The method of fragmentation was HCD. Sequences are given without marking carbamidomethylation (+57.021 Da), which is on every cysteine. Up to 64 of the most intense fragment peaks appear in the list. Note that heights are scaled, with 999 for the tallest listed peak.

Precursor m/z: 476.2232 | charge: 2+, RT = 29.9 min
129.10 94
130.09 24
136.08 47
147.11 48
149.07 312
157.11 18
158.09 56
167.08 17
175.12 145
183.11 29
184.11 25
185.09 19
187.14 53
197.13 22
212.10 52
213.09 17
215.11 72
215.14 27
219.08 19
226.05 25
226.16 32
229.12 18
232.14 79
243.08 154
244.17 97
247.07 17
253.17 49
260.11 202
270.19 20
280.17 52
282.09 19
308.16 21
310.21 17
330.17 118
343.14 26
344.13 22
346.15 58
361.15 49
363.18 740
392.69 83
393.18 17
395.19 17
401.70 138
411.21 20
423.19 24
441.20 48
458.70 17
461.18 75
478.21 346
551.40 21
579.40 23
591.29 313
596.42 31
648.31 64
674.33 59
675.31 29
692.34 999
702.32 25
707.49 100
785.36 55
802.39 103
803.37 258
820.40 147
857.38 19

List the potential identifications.
MQTLDMGR
Match probability: 99%

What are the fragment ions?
[(692.34, "y6"), (363.18, "y3"), (478.21, "y4"), (591.29, "y5"), (803.37, "y7-17"), (260.11, "b2"), (243.08, "b2-17"), (820.40, "y7"), (175.12, "y1"), (401.70, "y7-18(2+)"), (330.17, "int TLD"), (802.39, "y7-18"), (232.14, "y2"), (461.18, "y4-17"), (215.11, "y2-17"), (674.33, "y6-18"), (346.15, "y3-17"), (158.09, "y1-17"), (187.14, "int TL-28"), (361.15, "b3"), (675.31, "y6-17"), (215.14, "int TL"), (343.14, "b3-18"), (344.13, "b3-17"), (197.13, "int TL-18"), (219.08, "int DM-28"), (229.12, "int LD"), (157.11, "y1-18"), (247.07, "int DM")]